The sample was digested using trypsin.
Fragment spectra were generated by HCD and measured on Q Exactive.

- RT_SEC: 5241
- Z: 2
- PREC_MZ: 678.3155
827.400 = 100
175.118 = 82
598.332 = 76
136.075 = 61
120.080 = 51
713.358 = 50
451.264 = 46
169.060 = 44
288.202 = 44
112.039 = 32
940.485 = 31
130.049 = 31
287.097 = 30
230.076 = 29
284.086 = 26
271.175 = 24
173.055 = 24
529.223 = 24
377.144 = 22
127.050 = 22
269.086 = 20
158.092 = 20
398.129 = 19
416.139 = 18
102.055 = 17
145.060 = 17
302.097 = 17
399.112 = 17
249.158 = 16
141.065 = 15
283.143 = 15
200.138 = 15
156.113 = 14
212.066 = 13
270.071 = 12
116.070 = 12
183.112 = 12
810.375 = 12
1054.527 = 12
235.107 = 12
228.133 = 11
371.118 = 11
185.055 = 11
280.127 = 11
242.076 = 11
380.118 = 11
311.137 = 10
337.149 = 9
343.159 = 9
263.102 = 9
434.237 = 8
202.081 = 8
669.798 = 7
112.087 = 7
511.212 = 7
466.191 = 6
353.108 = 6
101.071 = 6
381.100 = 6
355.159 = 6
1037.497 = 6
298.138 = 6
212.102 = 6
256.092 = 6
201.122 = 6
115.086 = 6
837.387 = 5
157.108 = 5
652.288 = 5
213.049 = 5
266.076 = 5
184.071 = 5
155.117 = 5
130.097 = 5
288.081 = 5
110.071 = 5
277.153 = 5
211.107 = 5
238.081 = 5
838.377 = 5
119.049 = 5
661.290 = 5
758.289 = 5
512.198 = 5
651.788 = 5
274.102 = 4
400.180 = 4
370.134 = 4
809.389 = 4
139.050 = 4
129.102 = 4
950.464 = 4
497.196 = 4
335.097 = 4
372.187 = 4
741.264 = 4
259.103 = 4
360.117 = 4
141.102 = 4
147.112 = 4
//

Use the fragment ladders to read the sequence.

Precursor neutral mass is 1354.616 Da (m/z 678.3155, charge state 2+).

With water plus a proton (19.018) as the starting point, the y ladder from the C-terminus reads:
y1 175.118: +156.100 = R
y2 288.202: +113.084 = L/I
y3 451.264: +163.062 = Y
y4 598.332: +147.068 = F
y5 713.358: +115.026 = D
y6 827.400: +114.042 = N
y7 940.485: +113.085 = L/I
y8 1054.527: +114.042 = N
Step from the final y ion to the whole peptide (MH+): 301.10 = possibly D + W (order not shown)

b series, read from the N-terminus, starting from a proton (1.007):
b1 130.049: +129.042 = possibly E
b3 302.097: +172.048 = possibly D + G (order not shown)
b4 416.139: +114.042 = N
b5 529.223: +113.084 = L/I
b7 758.289: +229.066 = possibly D + N (order not shown)

The steps fix [129.042][172.048]NLNDFYLR, where a mass stands for residues that they leave open. Mass does not tell L from I, so L stands for either.

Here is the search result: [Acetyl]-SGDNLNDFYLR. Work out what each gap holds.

The gap of 129.042 is [Acetyl]-S, calculated 129.043.
The gap of 172.048 is GD, calculated 172.048.
Its calculated mass is 1354.615 Da, and the precursor gives 1354.616.

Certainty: 0.99
Peaks accounted for:
175.12,y1
288.20,y2
451.26,y3
598.33,y4
713.36,y5
827.40,y6
940.49,y7
1054.53,y8
130.05,b1
302.10,b3
416.14,b4
529.22,b5
758.29,b7
157.11,y1-H2O
158.09,y1-NH3
271.18,y2-NH3
434.24,y3-NH3
809.39,y6-H2O
810.38,y6-NH3
1037.50,y8-NH3
169.06,b2-H2O
284.09,b3-H2O
398.13,b4-H2O
399.11,b4-NH3
511.21,b5-H2O
512.20,b5-NH3
741.26,b7-NH3
102.06,a1
274.10,a3
669.80,prec-NH3^2+
145.06,internal GD-CO
173.06,internal GD
200.14,internal NL-CO
202.08,internal DN-CO
228.13,internal NL
230.08,internal DN
235.11,internal DF-CO
249.16,internal YL-CO
263.10,internal DF
277.15,internal YL
283.14,internal FY-CO
287.10,internal GDN
311.14,internal FY
343.16,internal DNL
377.14,internal NDF
400.18,internal GDNL
112.09,imm R-NH3
120.08,imm F
136.08,imm Y